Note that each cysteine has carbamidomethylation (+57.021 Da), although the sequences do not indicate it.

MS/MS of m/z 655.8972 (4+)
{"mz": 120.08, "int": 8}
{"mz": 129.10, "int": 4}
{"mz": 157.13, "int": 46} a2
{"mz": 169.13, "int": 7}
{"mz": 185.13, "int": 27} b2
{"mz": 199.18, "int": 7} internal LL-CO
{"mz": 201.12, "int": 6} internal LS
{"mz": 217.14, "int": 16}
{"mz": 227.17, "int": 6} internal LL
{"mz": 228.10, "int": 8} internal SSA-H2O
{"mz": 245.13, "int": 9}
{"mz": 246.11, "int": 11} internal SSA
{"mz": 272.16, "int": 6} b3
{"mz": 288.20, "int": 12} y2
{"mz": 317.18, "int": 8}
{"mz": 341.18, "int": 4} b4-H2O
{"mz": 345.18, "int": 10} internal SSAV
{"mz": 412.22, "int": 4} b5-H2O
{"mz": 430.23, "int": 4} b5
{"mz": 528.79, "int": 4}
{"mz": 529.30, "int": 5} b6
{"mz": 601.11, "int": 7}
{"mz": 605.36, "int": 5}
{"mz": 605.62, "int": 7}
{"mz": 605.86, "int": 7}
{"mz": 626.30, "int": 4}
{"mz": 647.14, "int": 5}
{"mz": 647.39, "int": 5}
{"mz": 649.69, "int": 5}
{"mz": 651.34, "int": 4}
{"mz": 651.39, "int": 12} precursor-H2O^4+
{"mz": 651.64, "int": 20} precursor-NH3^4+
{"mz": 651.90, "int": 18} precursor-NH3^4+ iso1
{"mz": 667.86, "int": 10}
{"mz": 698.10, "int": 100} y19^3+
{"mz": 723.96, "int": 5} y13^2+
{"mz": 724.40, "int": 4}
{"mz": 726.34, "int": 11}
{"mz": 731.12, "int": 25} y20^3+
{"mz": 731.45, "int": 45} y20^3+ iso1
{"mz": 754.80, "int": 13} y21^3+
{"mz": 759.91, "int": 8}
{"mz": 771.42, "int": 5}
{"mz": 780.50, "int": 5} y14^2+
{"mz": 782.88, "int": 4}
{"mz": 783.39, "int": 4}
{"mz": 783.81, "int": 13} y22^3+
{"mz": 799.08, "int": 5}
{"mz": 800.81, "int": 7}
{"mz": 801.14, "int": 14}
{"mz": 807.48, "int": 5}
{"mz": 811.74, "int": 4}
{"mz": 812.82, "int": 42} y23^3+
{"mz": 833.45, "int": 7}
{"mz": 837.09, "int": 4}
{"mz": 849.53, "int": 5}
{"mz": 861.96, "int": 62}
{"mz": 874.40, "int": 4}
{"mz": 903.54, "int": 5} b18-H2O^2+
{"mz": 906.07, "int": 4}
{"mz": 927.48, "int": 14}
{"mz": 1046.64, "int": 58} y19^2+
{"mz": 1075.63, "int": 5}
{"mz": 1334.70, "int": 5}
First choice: ALSSAVPANLHLLLRPVALALPDLR 0.90
Modifications: none | Formula: C120H206N34O31 | Mass error: +0.3 ppm | Observed mass: 2619.560 Da

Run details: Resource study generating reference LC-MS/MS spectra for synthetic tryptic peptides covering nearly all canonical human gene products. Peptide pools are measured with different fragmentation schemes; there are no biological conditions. Sample conditions: run type: standard. Which fragmentation method? HCD. Source: synthetic peptides.